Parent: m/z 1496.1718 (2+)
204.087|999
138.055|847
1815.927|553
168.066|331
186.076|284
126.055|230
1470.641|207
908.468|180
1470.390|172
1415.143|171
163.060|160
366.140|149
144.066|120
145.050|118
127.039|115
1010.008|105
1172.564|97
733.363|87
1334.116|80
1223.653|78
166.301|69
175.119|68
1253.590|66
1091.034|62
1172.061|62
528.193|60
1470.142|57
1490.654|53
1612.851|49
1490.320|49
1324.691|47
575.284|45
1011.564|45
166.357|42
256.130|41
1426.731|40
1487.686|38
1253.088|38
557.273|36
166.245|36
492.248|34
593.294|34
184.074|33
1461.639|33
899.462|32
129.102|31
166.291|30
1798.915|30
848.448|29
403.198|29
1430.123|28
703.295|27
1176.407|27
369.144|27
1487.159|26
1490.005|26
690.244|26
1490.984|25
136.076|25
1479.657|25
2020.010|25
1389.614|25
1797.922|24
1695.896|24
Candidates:
#1 ATTFATPDAIVHVN[+1378.4757]R (0.90)
Monoisotopic mass: 2990.3126 Da; Error: +5.5 ppm; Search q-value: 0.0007; Neutral mass: 2990.329 Da; Order not fixed by the main ion series: A1-A5, P7-V13
Fragment assignments: 138.055 (HexNAc fragment oxonium), 144.066 (HexNAc fragment oxonium), 168.066 (HexNAc-2H2O oxonium), 175.119 (y1), 186.076 (HexNAc-H2O oxonium), 204.087 (HexNAc oxonium), 256.130 (b3-H2O), 366.140 (HexHexNAc oxonium), 403.198 (b4-H2O), 492.248 (b5), 528.193 (Hex2HexNAc oxonium), 575.284 (b6-H2O), 593.294 (b6), 908.468 (Y1++), 1010.008 (Y2++), 1091.034 (Y3++), 1172.061 (Y4++), 1172.564 (Y4++ 13C), 1253.088 (Y5++), 1253.590 (Y5++ 13C), 1324.691 (b13), 1612.851 (Y0), 1815.927 (Y1)

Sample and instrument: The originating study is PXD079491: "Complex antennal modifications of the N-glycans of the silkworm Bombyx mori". The sample is from Bombyx mori. Experimental condition: extract: HILIC glycopeptide enrichment, trypsin in-solution digest. Digestion enzyme: trypsin. Measured on Q Exactive HF (HCD).